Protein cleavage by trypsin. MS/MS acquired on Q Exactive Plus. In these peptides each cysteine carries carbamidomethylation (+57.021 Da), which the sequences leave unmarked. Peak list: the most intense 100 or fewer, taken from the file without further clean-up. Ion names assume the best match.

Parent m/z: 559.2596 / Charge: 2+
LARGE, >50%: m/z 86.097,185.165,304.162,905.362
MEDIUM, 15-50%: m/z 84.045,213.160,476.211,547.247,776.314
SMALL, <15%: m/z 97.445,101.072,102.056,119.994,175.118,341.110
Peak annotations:
ion	m/z
y1	175.12
y2	304.16
y4	476.21
y5	547.25
y7	776.31
y8	905.36
b2	213.16
a2	185.17
imm(E-H2O)	84.05
imm(L/I)	86.10
imm(E)	102.06
Match: VIENDAGDER
Match confidence: 99%
Could also be: -
Chemical formula: C44H72N14O20
Calculated monoisotopic mass: 1116.5047 Da
Matched intensity: 94%
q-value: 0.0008
Precursor neutral mass: 1116.505 Da
Peptide ends: one end was not made by the enzyme
Order not fixed by the main ion series: V1-I2, N4-D5, G7-D8